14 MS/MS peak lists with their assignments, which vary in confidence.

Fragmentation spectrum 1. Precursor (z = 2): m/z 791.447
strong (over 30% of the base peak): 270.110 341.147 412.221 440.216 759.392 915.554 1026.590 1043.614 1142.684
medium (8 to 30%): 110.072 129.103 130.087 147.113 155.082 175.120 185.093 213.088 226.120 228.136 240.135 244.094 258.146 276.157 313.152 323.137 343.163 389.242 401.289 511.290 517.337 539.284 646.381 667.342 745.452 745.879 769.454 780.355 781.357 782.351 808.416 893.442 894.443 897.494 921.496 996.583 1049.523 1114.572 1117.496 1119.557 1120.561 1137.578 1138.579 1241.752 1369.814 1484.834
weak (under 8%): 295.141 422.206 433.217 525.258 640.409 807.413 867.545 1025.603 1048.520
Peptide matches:
#1 PDGAVVQGLVEKLEK, probability 0.99
Peptide ends: one end was not made by the enzyme
Ion assignments:
* 147.113 = y1
* 276.157 = y2
* 389.242 = y3
* 517.337 = y4
* 646.381 = y5
* 745.452 = y6
* 915.554 = y8
* 1043.614 = y9
* 1142.684 = y10
* 1241.752 = y11
* 1369.814 = y13
* 1484.834 = y14
* 213.088 = b2
* 270.110 = b3
* 341.147 = b4
* 440.216 = b5
* 539.284 = b6
* 667.342 = b7
* 129.103 = y1-18
* 130.087 = y1-17
* 258.146 = y2-18
* 1025.603 = y9-18
* 1026.590 = y9-17
* 323.137 = b4-18
* 422.206 = b5-18
* 185.093 = a2
* 313.152 = a4
* 412.221 = a5
* 511.290 = a6
* 228.136 = internal-VQ
* 244.094 = internal-DGA
* 343.163 = internal-DGAV

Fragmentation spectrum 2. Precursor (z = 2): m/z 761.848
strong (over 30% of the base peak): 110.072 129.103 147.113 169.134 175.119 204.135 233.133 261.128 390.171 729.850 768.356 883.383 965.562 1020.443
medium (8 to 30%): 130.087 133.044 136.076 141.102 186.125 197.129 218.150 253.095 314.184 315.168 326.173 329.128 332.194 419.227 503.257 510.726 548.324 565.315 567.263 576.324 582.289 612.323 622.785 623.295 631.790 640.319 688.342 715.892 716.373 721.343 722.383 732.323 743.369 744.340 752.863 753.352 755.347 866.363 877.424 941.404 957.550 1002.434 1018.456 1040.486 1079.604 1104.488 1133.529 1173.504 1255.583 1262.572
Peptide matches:
#1 M[+15.9949]IELHN[+0.9840]GEYSQGK, probability 0.99
Ion assignments:
* 147.113 = y1
* 204.135 = y2
* 332.194 = y3
* 419.227 = y4
* 582.289 = y5
* 768.356 = y7
* 883.383 = y8
* 1020.443 = y9
* 510.726 = y9(2+)
* 1133.529 = y10
* 567.263 = y10(2+)
* 1262.572 = y11
* 631.790 = y11(2+)
* 261.128 = b2
* 390.171 = b3
* 503.257 = b4
* 640.319 = b5
* 755.347 = b6
* 941.404 = b8
* 129.103 = y1-18
* 130.087 = y1-17
* 186.125 = y2-18
* 314.184 = y3-18
* 315.168 = y3-17
* 866.363 = y8-17
* 1002.434 = y9-18
* 622.785 = y11-18(2+)
* 197.129 = b2-64
* 326.173 = b3-64
* 1173.504 = b10-18
* 233.133 = a2
* 612.323 = a5
* 729.850 = precursor-64(2+)
* 253.095 = internal-HN[+0.9840]
* 110.072 = imm(H)
* 136.076 = imm(Y)

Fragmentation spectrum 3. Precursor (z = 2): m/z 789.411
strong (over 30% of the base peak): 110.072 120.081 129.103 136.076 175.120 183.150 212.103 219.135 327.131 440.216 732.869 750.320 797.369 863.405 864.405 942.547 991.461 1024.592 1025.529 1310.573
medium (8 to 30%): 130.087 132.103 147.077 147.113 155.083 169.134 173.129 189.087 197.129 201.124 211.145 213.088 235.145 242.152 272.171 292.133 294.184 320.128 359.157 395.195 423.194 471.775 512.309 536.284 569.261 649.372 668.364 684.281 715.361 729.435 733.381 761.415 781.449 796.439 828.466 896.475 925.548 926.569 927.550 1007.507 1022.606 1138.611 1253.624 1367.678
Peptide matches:
#1 LPNDLEDLKGYTSL, probability 0.99
Peptide ends: one end was not made by the enzyme
Ion assignments:
* 132.103 = y1
* 219.135 = y2
* 668.364 = y6
* 781.449 = y7
* 896.475 = y8
* 1025.529 = y9
* 1138.611 = y10
* 1253.624 = y11
* 1367.678 = y12
* 732.869 = y13(2+)
* 211.145 = b2
* 440.216 = b4
* 797.369 = b7
* 201.124 = y2-18
* 1007.507 = y9-18
* 423.194 = b4-17
* 183.150 = a2
* 327.131 = internal-PND
* 569.261 = internal-PNDLE
* 136.076 = imm(Y)

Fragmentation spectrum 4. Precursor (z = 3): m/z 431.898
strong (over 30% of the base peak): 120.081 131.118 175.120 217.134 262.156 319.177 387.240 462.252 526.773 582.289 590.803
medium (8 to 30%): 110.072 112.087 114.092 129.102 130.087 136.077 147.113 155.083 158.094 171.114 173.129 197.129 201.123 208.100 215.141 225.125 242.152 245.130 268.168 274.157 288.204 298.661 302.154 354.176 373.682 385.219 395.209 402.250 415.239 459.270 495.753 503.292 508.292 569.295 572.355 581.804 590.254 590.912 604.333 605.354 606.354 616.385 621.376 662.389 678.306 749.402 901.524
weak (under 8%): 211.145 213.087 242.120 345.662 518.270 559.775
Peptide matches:
#1 IQEVGEITNLR and a sodium ion in place of a proton (+21.982 Da), position not fixed by the fragments, probability 0.90
Ion assignments:
* 175.120 = y1
* 288.204 = y2
* 402.250 = y3
* 503.292 = y4
* 616.385 = y5
* 462.252 = y8(2+)
* 526.773 = y9(2+)
* 590.803 = y10(2+)
* 242.152 = b2
* 678.306 = b6
* 158.094 = y1-17
* 385.219 = y3-17
* 749.402 = y6-18
* 581.804 = y10-18(2+)
* 582.289 = y10-17(2+)
* 225.125 = b2-17
* 112.087 = imm(R-17)

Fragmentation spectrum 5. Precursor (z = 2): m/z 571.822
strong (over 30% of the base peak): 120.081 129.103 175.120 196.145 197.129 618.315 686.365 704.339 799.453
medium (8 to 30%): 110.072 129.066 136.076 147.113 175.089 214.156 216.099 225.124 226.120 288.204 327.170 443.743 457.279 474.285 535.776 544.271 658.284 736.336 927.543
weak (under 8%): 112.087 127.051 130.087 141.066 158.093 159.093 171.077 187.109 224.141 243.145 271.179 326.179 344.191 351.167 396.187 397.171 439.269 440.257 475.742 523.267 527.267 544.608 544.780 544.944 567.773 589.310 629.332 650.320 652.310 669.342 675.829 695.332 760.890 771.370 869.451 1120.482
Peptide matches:
#1 TNKLPDLWR, probability 0.98
Peptide ends: one end was not made by the enzyme
Ion assignments:
* 175.120 = y1
* 474.285 = y3
* 589.310 = y4
* 686.365 = y5
* 799.453 = y6
* 927.543 = y7
* 216.099 = b2
* 344.191 = b3
* 457.279 = b4
* 158.093 = y1-17
* 669.342 = y5-17
* 327.170 = b3-17
* 439.269 = b4-18
* 440.257 = b4-17
* 112.087 = imm(R-17)
* 159.093 = imm(W)

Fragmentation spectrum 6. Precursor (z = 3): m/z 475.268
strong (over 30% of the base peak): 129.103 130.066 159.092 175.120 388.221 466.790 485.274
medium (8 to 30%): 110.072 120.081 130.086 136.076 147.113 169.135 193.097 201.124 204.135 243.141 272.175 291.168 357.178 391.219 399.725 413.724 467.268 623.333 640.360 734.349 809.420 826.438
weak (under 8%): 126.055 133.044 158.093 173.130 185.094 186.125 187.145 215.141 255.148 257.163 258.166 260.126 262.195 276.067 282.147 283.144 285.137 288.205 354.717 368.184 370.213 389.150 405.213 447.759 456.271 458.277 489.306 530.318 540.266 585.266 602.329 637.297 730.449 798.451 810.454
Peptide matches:
#1 KIHFNWLPPSGK, probability 0.99
Ion assignments:
* 147.113 = y1
* 204.135 = y2
* 291.168 = y3
* 388.221 = y4
* 485.274 = y5
* 243.141 = y5(2+)
* 640.360 = b5
* 826.438 = b6
* 413.724 = b6(2+)
* 129.103 = y1-18
* 130.086 = y1-17
* 186.125 = y2-18
* 370.213 = y4-18
* 467.268 = y5-18
* 255.148 = b4-17(2+)
* 623.333 = b5-17
* 809.420 = b6-17
* 405.213 = b6-17(2+)
* 185.094 = internal-PS
* 282.147 = internal-PPS
* 285.137 = internal-HF
* 110.072 = imm(H)
* 120.081 = imm(F)
* 159.092 = imm(W)

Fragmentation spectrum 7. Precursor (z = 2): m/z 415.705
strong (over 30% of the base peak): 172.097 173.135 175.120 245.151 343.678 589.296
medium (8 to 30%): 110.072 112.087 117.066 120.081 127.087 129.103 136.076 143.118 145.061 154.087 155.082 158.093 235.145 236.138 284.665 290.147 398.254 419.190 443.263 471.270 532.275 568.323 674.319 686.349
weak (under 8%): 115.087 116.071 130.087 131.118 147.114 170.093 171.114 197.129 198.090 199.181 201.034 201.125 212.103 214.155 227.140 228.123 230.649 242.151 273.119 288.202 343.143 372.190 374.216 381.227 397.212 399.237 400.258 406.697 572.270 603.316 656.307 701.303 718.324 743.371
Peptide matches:
#1 SGPGLEDR, probability 0.99
Peptide ends: one end was not made by the enzyme
Ion assignments:
* 175.120 = y1
* 290.147 = y2
* 419.190 = y3
* 532.275 = y4
* 589.296 = y5
* 686.349 = y6
* 343.678 = y6(2+)
* 743.371 = y7
* 372.190 = y7(2+)
* 145.061 = b2
* 158.093 = y1-17
* 273.119 = y2-17
* 572.270 = y5-17
* 117.066 = a2
* 406.697 = precursor-18(2+)
* 212.103 = internal-GPG
* 397.212 = internal-PGLE
* 112.087 = imm(R-17)

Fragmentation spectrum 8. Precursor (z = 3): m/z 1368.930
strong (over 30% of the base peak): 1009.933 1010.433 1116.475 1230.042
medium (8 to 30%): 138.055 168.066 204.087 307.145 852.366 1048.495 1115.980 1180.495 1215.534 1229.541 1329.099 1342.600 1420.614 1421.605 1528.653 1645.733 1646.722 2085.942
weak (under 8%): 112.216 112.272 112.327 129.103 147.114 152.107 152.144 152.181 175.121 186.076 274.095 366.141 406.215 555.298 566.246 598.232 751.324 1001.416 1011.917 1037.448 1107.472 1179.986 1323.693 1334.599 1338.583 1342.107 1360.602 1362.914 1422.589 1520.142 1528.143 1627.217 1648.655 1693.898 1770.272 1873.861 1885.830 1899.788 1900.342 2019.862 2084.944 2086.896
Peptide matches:
#1 RRPGASIQETC[+57.0215]ISC[+57.0215]EC[+57.0215]DPDGAVPGAPC[+57.0215]DPVTGQC[+57.0215]VC[+57.0215]K, probability 0.90
Peptide ends: one end was not made by the enzyme
Ion assignments:
* 147.114 = y1
* 307.145 = y2
* 406.215 = y3
* 566.246 = y4
* 751.324 = y6
* 852.366 = y7
* 1048.495 = y9
* 1420.614 = y12
* 1645.733 = y15
* 2084.944 = y20
* 1180.495 = y22(2+)
* 1627.217 = b30(2+)
* 1770.272 = b33(2+)
* 1899.788 = b35(2+)
* 129.103 = y1-18
* 1334.599 = b25-17(2+)
* 1520.142 = b28-18(2+)
* 1362.914 = precursor-18(3+)
* 2085.942 = y20 isotope

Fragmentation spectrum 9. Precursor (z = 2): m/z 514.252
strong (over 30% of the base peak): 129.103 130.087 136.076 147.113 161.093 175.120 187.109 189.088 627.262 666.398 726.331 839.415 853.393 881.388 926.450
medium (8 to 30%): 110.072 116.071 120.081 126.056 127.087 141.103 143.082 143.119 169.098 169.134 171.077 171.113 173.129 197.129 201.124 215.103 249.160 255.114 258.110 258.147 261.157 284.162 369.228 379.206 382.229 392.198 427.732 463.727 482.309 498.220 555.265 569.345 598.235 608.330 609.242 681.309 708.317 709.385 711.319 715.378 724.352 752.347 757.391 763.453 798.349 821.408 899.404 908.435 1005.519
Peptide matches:
#1 TSLVEEAEK, carrying a sodium ion in place of a proton (+21.982 Da) at an undetermined site, probability 0.90
Ion assignments:
* 147.113 = y1
* 498.220 = y4
* 627.262 = y5
* 726.331 = y6
* 839.415 = y7
* 926.450 = y8
* 463.727 = y8(2+)
* 189.088 = b2
* 681.309 = b6
* 752.347 = b7
* 881.388 = b8
* 129.103 = y1-18
* 130.087 = y1-17
* 258.147 = y2-18
* 708.317 = y6-18
* 821.408 = y7-18
* 908.435 = y8-18
* 171.077 = b2-18
* 284.162 = b3-18
* 161.093 = a2
* 724.352 = a7
* 853.393 = a8
* 173.129 = internal-SL-28
* 201.124 = internal-SL

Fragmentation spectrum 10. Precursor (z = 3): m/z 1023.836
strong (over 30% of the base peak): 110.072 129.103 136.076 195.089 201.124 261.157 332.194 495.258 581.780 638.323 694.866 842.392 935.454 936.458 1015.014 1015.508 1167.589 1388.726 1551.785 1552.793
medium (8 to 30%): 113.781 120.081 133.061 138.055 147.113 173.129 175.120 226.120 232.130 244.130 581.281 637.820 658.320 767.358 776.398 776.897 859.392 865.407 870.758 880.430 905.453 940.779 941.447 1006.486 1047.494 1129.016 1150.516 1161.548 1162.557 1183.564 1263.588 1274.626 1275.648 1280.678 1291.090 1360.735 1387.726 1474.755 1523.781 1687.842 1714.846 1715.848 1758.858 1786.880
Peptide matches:
#1 HGMTLTSMYQNSNIQIHHYPNGIVTVN, probability 0.75
#2 anything else, probability 0.25
Ion assignments:
* 133.061 = y1
* 232.130 = y2
* 195.089 = b2
* 859.392 = b8
* 1150.516 = b10
* 1047.494 = b18(2+)
* 1129.016 = b19(2+)
* 1474.755 = y13-17
* 1015.508 = y18-18(2+)
* 1162.557 = y20-18(2+)
* 110.072 = imm(H)
* 136.076 = imm(Y)

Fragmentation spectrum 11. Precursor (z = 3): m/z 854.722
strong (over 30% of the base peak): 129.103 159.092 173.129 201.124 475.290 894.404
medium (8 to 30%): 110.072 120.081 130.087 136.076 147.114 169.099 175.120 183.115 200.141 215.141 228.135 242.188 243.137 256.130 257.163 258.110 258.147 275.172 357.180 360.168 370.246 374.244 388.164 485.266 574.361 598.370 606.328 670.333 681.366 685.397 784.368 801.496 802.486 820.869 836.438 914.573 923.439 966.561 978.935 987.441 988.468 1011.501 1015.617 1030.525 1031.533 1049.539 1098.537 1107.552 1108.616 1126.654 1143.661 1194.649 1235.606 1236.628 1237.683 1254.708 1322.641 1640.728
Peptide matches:
#1 SLSGGWWFGTC[+57.0215]SHSNLNGQYFR as its M+1 isotope, probability 0.99
Ion assignments:
* 175.120 = y1
* 670.333 = y5
* 1011.501 = y8
* 1098.537 = y9
* 1235.606 = y10
* 1322.641 = y11
* 1640.728 = y14
* 820.869 = y14(2+)
* 894.404 = y15(2+)
* 987.441 = y16(2+)
* 201.124 = b2
* 978.935 = y16-17(2+)
* 183.115 = b2-18
* 173.129 = a2
* 200.141 = internal-NL-28
* 228.135 = internal-NL
* 258.147 = internal-LSG
* 388.164 = internal-SGGW
* 110.072 = imm(H)
* 120.081 = imm(F)
* 136.076 = imm(Y)
* 159.092 = imm(W)

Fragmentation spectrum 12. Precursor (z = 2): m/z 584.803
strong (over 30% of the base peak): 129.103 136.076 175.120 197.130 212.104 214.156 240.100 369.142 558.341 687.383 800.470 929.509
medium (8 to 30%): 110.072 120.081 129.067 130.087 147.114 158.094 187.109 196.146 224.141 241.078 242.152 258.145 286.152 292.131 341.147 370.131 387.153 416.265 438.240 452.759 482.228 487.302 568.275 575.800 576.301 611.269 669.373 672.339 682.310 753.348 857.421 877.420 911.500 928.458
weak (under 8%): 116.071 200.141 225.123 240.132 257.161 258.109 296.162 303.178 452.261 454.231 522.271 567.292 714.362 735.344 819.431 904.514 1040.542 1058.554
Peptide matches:
#1 QE[-18.0106]ELEAALQR, probability 0.60
#2 QEE[-18.0106]LEAALQR, probability 0.30
The doubt is over which residue is modified.
Ion assignments (first sequence):
* 175.120 = y1
* 303.178 = y2
* 416.265 = y3
* 487.302 = y4
* 558.341 = y5
* 687.383 = y6
* 800.470 = y7
* 929.509 = y8
* 1040.542 = y9
* 240.100 = b2
* 369.142 = b3
* 482.228 = b4
* 611.269 = b5
* 682.310 = b6
* 753.348 = b7
* 158.094 = y1-17
* 286.152 = y2-17
* 669.373 = y6-18
* 911.500 = y8-18
* 735.344 = b7-18
* 212.104 = a2
* 341.147 = a3
* 454.231 = a4
* 575.800 = precursor-18(2+)
* 214.156 = internal-LQ-28
* 242.152 = internal-LQ
* 576.301 = precursor-18(2+) isotope

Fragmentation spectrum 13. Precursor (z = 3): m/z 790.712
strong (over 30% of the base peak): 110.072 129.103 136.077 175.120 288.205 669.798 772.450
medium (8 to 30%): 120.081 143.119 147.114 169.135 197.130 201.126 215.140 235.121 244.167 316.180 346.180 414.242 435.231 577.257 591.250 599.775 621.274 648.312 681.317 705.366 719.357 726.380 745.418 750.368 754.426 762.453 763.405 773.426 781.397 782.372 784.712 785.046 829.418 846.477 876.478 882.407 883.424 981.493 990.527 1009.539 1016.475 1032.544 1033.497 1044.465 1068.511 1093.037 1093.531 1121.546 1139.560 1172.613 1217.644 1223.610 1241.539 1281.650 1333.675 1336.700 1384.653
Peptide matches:
#1 QGP[+15.9949]GPSRDYSHYYTTIQDLR, probability 0.30
#2 anything else, probability 0.70
Ion assignments:
* 175.120 = y1
* 288.205 = y2
* 745.418 = y6
* 846.477 = y7
* 1009.539 = y8
* 1172.613 = y9
* 1093.037 = y18(2+)
* 1121.546 = y19(2+)
* 599.775 = b11(2+)
* 681.317 = b12(2+)
* 1044.465 = b10-17
* 591.250 = b11-17(2+)
* 784.712 = precursor-18(3+)
* 785.046 = precursor-17(3+)
* 110.072 = imm(H)
* 136.077 = imm(Y)
* 1093.531 = y18(2+) isotope

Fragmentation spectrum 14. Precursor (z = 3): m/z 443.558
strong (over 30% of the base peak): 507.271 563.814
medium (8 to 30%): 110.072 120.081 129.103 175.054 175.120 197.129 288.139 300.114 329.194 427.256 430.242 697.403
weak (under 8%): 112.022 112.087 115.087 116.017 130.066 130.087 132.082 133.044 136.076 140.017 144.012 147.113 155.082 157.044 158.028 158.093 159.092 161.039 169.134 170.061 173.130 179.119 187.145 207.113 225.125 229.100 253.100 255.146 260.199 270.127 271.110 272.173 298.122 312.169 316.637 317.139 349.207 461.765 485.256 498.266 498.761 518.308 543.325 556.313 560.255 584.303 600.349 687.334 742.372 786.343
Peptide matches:
#1 [+42.0106]-C[+57.0215]LC[+57.0215]RPGLTGPR, probability 0.90
Ion assignments:
* 175.120 = y1
* 272.173 = y2
* 329.194 = y3
* 430.242 = y4
* 543.325 = y5
* 600.349 = y6
* 697.403 = y7
* 349.207 = y7(2+)
* 427.256 = y8(2+)
* 507.271 = y9(2+)
* 563.814 = y10(2+)
* 316.637 = b4(2+)
* 786.343 = b6
* 158.093 = y1-17
* 255.146 = y2-17
* 312.169 = y3-17
* 207.113 = y4-17(2+)
* 498.266 = y9-18(2+)
* 498.761 = y9-17(2+)
* 298.122 = b2-18
* 175.054 = a1
* 288.139 = a2
* 155.082 = internal-PG
* 317.139 = internal-C[+57.0215]R
* 112.087 = imm(R-17)
* 133.044 = imm(C(cam))

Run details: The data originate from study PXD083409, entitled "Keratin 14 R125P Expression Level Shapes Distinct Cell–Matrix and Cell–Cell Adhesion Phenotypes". Species of origin: Homo sapiens. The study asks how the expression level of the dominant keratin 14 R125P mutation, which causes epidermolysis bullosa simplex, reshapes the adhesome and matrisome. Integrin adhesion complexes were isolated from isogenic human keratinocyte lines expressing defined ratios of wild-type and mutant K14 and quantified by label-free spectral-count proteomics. The protein sample was treated with trypsin for digestion. The mass spectrometer was Q Exactive HF.